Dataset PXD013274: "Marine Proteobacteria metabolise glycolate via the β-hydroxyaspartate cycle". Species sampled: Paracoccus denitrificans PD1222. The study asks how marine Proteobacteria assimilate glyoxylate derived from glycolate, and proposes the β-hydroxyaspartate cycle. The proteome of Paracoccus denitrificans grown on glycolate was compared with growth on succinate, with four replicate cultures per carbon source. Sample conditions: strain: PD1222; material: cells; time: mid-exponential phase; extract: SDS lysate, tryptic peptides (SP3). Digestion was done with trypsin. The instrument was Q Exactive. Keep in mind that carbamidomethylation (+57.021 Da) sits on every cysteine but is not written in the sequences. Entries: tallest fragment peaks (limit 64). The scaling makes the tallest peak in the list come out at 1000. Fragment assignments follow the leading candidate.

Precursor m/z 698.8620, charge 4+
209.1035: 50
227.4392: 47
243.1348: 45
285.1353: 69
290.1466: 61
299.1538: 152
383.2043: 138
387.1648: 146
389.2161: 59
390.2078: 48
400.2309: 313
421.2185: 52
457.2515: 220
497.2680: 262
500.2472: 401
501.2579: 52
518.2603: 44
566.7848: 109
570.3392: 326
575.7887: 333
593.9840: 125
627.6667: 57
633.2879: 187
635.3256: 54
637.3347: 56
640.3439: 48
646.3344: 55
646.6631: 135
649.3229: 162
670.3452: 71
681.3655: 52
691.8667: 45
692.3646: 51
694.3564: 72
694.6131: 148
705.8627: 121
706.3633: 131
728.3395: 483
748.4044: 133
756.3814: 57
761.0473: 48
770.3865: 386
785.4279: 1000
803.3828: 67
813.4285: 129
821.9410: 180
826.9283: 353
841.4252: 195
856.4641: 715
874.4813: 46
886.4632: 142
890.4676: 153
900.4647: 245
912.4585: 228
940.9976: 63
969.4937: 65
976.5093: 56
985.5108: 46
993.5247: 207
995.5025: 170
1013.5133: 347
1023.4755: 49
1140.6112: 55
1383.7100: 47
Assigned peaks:
y_3 +PQR: 400.2309
y_5 +GL: 570.3392
y_7 +SQ: 785.4279
y_8 +A: 856.4641
y_9 +H: 993.5247
y_9++: 497.2680
y_10 +F: 1140.6112
y_12++ +EL: 691.8667
y_13++ +I: 748.4044
y_14++ +F: 821.9410
y_15++ +H: 890.4676
y_15+++: 593.9840
y_16++ +T: 940.9976
y_16+++: 627.6667
y_17++ +A: 976.5093
b_3 +RDD: 387.1648
b_4 +I: 500.2472
b_5++ +P: 299.1538
b_6 +M: 728.3395
b_7 +L: 841.4252
b_7++: 421.2185
b_8 +A: 912.4585
b_9 +T: 1013.5133
b_10++ +H: 575.7887
b_11++ +F: 649.3229
b_12++ +I: 705.8627
b_13++ +E: 770.3865
b_14++ +L: 826.9283
b_15++ +F: 900.4647
b_16+++ +H: 646.3344
y_3-NH3: 383.2043
y_6-NH3: 681.3655
y_14-NH3++: 813.4285
b_5-H2O++: 290.1466
b_9-H2O: 995.5025
b_10-H2O++: 566.7848
a_9: 985.5108
parent-H2O++++: 694.3564
parent-NH3++++: 694.6131
int. HA: 209.1035
int. IE: 243.1348
int. HF: 285.1353
y_12++ iso1: 692.3646
b_12++ iso1: 706.3633
Best match: RDDIPMLATHFIELFHASQGLPQR
Posterior probability: 99%
Formula: C125H194N36O35S; Mass error: -1.4 ppm; Bond coverage: 17 of 23; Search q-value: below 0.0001